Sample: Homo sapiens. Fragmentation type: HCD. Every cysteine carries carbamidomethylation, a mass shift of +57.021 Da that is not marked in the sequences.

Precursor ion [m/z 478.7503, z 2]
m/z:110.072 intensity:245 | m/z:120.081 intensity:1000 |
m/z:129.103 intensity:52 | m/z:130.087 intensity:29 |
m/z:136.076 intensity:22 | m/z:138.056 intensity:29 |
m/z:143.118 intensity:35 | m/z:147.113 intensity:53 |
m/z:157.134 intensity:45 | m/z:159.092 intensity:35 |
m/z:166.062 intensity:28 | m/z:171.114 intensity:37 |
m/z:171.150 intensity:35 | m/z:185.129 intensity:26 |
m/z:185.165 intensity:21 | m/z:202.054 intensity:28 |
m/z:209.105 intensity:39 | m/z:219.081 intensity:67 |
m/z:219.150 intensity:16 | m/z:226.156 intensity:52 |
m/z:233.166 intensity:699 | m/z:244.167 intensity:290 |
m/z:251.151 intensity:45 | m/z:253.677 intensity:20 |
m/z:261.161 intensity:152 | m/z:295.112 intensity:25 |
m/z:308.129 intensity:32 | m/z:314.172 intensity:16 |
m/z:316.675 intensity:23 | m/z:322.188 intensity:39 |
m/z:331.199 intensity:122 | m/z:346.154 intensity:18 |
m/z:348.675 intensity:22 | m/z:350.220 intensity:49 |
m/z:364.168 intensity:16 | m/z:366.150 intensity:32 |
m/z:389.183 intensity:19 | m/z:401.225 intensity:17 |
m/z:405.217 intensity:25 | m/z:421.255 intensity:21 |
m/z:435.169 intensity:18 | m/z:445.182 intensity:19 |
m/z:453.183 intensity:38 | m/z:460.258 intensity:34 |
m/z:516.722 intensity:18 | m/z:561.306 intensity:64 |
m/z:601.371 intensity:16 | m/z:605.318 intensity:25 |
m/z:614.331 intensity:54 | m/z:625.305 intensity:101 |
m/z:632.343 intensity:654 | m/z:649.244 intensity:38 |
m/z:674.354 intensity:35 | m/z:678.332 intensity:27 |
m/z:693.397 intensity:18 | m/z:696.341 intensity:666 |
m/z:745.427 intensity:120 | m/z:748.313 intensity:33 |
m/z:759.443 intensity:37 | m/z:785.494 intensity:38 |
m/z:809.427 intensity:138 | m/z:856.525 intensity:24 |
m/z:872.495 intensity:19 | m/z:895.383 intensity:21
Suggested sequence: FLAM(+15.99)FSPK
Confidence in the match: very strong
Other possibilities: -
Monoisotopic mass: 955.4837 Da
Bonds covered: 6 of 7
Protein match: Leupaxin (LPXN, O60711)
Protein positions: 262-269
Neutral mass: 955.486 Da
Order not fixed by the main ion series: M4-F5
Identified fragments: y1+ = 147.113, y2+ = 244.167, y3+ = 331.199, y5+ = 625.305, y6+ = 696.341, y6++ = 348.675, y7+ = 809.427, y7++ = 405.217, b2+ = 261.161, y1-H2O+ = 129.103, y1-NH3+ = 130.087, y2-H2O+ = 226.156, y3-NH3+ = 314.172, y4-H2O+ = 460.258, y5-CH4SO+ = 561.306, y6-CH4SO+ = 632.343, y6-H2O+ = 678.332, y6-CH4SO++ = 316.675, y7-CH4SO+ = 745.427, a2+ = 233.166, internal LA-CO = 157.134, internal LA = 185.129, internal AM(+15.99) = 219.081, internal M(+15.99)F = 295.112, internal AM(+15.99)F = 366.150, internal AM(+15.99)FS = 453.183, imm(F) = 120.081